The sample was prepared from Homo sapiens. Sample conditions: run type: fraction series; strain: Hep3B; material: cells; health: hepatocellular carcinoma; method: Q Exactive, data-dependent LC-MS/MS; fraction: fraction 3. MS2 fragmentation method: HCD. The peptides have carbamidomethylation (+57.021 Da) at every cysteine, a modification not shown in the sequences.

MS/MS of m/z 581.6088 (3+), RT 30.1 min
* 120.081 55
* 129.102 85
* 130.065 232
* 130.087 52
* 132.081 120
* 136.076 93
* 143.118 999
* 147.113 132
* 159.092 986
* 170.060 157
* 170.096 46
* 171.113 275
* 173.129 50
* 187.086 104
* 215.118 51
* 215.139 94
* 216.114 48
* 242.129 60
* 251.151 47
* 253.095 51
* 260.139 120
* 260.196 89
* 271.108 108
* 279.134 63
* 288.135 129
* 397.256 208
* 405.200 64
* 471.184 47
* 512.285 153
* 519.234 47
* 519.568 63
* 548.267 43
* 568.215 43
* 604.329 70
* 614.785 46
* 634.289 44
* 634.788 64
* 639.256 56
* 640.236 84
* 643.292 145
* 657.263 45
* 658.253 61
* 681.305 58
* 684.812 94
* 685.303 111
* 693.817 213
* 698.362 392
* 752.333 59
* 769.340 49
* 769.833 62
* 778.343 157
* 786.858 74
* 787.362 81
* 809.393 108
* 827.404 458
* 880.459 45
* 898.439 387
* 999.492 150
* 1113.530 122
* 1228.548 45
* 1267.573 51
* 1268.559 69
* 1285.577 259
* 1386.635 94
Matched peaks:
m/z 147.113: y1
m/z 260.196: y2
m/z 397.256: y3
m/z 512.285: y4
m/z 698.362: y5
m/z 827.404: y6
m/z 898.439: y7
m/z 999.492: y8
m/z 1113.530: y9
m/z 1228.548: y10
m/z 614.785: y10 2+
m/z 1285.577: y11
m/z 643.292: y11 2+
m/z 1386.635: y12
m/z 693.817: y12 2+
m/z 786.858: y13 2+
m/z 171.113: b2
m/z 129.102: y1-H2O
m/z 130.087: y1-NH3
m/z 809.393: y6-H2O
m/z 405.200: y6-H2O 2+
m/z 548.267: y9-H2O 2+
m/z 1267.573: y11-H2O
m/z 1268.559: y11-NH3
m/z 634.289: y11-H2O 2+
m/z 634.788: y11-NH3 2+
m/z 684.812: y12-H2O 2+
m/z 685.303: y12-NH3 2+
m/z 778.343: y13-NH3 2+
m/z 143.118: a2
m/z 251.151: internal HL
m/z 253.095: internal DH
m/z 260.139: internal WT-CO
m/z 288.135: internal WT
m/z 568.215: internal EWDH
m/z 159.092: imm(W)
m/z 787.362: y13 2+ isotope
Peptide: AVWTGDNTAEWDHLK, almost certain
Theoretical neutral mass: 1741.8060 Da; Precursor error: -0.8 ppm; Bonds covered: 13 of 14; Observed mass: 1741.805 Da; Stretches of unproven order: A1-V2